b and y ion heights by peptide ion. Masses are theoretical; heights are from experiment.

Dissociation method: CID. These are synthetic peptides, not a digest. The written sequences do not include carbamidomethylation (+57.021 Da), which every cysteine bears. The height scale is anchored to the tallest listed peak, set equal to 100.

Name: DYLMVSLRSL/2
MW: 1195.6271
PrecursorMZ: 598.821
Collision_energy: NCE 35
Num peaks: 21
219.134 32 y2
279.098 20 b2
337.713 1 y6(2+)
375.235 39 y3
392.182 40 b3
403.234 2 y7(2+)
459.776 8 y8(2+)
488.319 25 y4
489.758 40 b8(2+)
523.222 47 b4
533.273 42 b9(2+)
541.307 6 y9(2+)
575.351 86 y5
622.291 54 b5
674.420 67 y6
709.323 18 b6
805.460 57 y7
822.407 14 b7
918.544 20 y8
978.508 100 b8
1065.540 19 b9

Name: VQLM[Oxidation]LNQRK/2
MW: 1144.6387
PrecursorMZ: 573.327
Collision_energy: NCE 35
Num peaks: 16
228.134 52 b2
303.214 14 y2
341.218 24 b3
403.221 7 y6(2+)
431.272 14 y3
459.763 100 y7(2+)
488.254 17 b4
500.274 24 b8(2+)
523.792 48 y8(2+)
545.315 62 y4
601.338 10 b5
658.399 55 y5
715.381 7 b6
805.435 52 y6
918.519 100 y7
999.540 14 b8

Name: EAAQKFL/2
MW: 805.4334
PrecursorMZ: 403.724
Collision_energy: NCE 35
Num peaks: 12
132.102 56 y1
201.087 11 b2
268.166 6 y4(2+)
272.124 6 b3
279.170 50 y2
303.684 44 y5(2+)
338.177 6 b6(2+)
339.203 11 y6(2+)
407.265 100 y3
535.324 33 y4
606.361 22 y5
675.346 17 b6

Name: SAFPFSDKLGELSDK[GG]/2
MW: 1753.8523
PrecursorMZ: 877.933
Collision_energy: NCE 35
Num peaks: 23
261.156 7 y1
376.183 7 y2
463.215 12 y3
576.299 11 y4
637.298 1 b6
676.838 2 y11(2+)
705.341 3 y5
725.365 100 y12(2+)
752.325 1 b7
762.363 10 y6
798.899 41 y13(2+)
834.417 1 y14(2+)
993.504 8 b9
1003.542 7 y8
1050.526 3 b10
1118.569 5 y9
1179.568 9 b11
1205.601 11 y10
1292.652 10 b12
1352.669 4 y11
1379.684 5 b13
1449.722 13 y12
1494.711 9 b14

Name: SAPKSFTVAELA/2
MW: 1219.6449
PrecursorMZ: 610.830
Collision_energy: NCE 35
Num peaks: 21
203.139 7 y2
309.666 1 b6(2+)
332.182 3 y3
384.224 2 b4
403.219 7 y4
445.243 6 b9(2+)
471.256 1 b5
483.269 2 y9(2+)
502.287 3 y5
509.764 85 b10(2+)
531.795 43 y10(2+)
566.306 100 b11(2+)
567.314 59 y11(2+)
618.325 2 b6
719.372 3 b7
750.403 2 y7
818.441 19 b8
837.435 2 y8
889.478 10 b9
1018.520 55 b10
1062.583 2 y10

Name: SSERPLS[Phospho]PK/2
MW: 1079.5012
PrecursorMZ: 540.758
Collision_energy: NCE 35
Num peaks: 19
175.071 4 b2
244.166 100 y2
279.138 1 b5(2+)
304.114 3 b3
389.205 21 y6(2+)
411.164 33 y3
419.179 18 b7(2+)
453.726 15 y7(2+)
460.215 74 b4
467.705 16 b8(2+)
497.242 8 y8(2+)
524.248 15 y4
557.268 4 b5
621.301 59 y5
670.352 50 b6
777.402 8 y6
837.350 13 b7
906.444 4 y7
934.403 2 b8

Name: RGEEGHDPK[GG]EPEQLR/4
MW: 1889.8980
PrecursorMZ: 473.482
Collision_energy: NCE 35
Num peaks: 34
175.119 3 y1
208.634 1 y3(2+)
236.611 2 b4(2+)
288.203 5 y2
321.682 100 y5(2+)
333.651 10 b6(2+)
343.172 8 b3
374.176 15 b9(3+)
386.203 2 y6(2+)
391.165 75 b7(2+)
409.211 2 y9(3+)
416.262 25 y3
417.190 66 b10(3+)
439.691 5 b8(2+)
449.541 11 b11(3+)
454.897 39 y10(3+)
492.555 24 b12(3+)
507.272 3 y7(2+)
516.918 3 y12(3+)
529.237 7 b5
535.241 5 b13(3+)
545.304 10 y4
555.799 49 y8(2+)
560.760 10 b9(2+)
572.936 4 b14(3+)
578.940 36 y14(3+)
613.312 9 y9(2+)
625.281 100 b10(2+)
642.357 65 y5
666.295 3 b6
673.808 1 b11(2+)
738.329 2 b12(2+)
771.400 3 y6
781.322 9 b7

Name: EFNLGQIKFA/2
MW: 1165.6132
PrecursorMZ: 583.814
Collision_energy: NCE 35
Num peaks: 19
237.123 64 y2
277.118 8 b2
365.218 76 y3
391.161 13 b3
445.758 9 y8(2+)
465.756 5 b8(2+)
478.302 39 y4
504.245 16 b4
519.293 5 y9(2+)
539.290 59 b9(2+)
561.267 37 b5
606.361 12 y5
663.382 100 y6
689.325 11 b6
776.466 24 y7
802.409 43 b7
890.509 28 y8
930.504 53 b8
1077.573 1 b9